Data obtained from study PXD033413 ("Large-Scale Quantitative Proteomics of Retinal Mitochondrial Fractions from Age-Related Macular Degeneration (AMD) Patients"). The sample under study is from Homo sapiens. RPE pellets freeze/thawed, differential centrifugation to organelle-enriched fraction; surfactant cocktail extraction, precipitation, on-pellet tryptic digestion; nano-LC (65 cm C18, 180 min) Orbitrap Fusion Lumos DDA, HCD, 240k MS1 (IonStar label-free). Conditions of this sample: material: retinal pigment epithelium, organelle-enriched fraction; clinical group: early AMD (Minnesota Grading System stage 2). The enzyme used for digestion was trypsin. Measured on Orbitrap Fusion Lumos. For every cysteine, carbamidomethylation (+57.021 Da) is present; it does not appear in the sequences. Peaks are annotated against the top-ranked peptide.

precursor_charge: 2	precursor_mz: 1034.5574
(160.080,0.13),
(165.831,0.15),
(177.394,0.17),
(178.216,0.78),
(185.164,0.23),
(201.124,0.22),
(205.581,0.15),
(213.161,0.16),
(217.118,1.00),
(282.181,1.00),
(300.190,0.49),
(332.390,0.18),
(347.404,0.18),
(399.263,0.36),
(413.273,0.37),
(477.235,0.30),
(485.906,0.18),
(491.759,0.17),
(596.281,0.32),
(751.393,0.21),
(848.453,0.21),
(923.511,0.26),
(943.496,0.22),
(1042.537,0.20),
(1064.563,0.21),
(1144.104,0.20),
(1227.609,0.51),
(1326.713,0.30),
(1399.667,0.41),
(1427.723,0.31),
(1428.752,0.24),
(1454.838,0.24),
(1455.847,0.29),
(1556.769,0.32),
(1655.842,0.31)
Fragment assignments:
217.12: y2 +PT
477.24: y4 +PY
1064.56: y9
1227.61: y10 +Y
1427.72: y12 +TV
1556.77: y13 +E
1655.84: y14 +V
201.12: b2 +IS
300.19: b3 +V
413.27: b4 +I
1454.84: b13
596.28: y5-H2O
282.18: b3-H2O
185.16: internal VI-CO
213.16: internal VI
1455.85: b13+i
Ranked matches:
1. ISVIVETVYTHVLHPYPT: 99%
Chemical formula: C98H150N22O27; Calculated monoisotopic mass: 2067.1041 Da; Precursor error: -1.9 ppm; Share of listed intensity explained: 57%; Bond coverage: 10 of 17; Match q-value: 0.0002; From protein: Dolichyl-diphosphooligosaccharide--protein glycosyltransferase subunit 1 (RPN1, P04843); Location: 127-144; Order taken from the database: I1-S2, T7-V8, T10-L13, P15-Y16, P17-T18